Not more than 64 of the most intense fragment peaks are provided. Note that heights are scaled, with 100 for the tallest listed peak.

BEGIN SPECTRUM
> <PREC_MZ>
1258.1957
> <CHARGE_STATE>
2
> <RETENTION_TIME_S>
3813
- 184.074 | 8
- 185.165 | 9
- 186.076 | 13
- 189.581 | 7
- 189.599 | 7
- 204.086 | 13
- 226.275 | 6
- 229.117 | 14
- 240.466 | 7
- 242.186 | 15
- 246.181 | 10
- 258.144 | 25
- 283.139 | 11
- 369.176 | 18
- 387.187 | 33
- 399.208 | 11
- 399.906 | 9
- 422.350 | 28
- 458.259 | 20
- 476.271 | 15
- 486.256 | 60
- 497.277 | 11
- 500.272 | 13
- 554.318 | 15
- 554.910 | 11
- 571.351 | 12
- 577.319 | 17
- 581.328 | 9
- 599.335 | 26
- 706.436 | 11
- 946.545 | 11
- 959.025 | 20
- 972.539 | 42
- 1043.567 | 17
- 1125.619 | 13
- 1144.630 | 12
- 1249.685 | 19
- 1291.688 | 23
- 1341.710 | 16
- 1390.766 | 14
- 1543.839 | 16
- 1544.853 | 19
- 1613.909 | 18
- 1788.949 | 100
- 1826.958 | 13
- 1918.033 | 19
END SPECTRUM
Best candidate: VETGVIKPGMLVTFAPANLTTEVK - 0.99
Monoisotopic mass: 2514.3767 Da; Bond coverage: 12 of 23; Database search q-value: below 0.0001; Residues whose order the peaks leave open: V1-E2, T3-G4, P8-L11, T13-F14, P16-L19, T21-E22, V23-K24
Peaks accounted for: y(17) (1788.949); b(5) (486.256); y(9) (972.539); b(4) (387.187); b(6) (599.335); internal-TGV (258.144); y(12) (1291.688); y(4)-H2O (458.259); y(18)++ (959.025); b(15) isotope (1544.853); precursor-NH3++ (1249.685); b(4)-H2O (369.176); y(5) (577.319); y(10) (1043.567); b(15) (1543.839); internal-IK (242.186); y(4) (476.271); y(13) (1390.766); b(2) (229.117); b(11) (1125.619); internal-PGML (399.208); internal-PAN (283.139); y(2) (246.181); b(6)-H2O (581.328)

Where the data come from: The sample is from Diaphorina citri. The study compares protein profiles of blue and non-blue (gray and yellow) color morphs of the Asian citrus psyllid, which differ in flight capacity and in how efficiently they transmit the Huanglongbing-associated bacterium. It also asks how infection with that bacterium changes the abundance of immunity-related proteins in each morph. The digest was prepared with trypsin. The spectra were recorded on Q Exactive.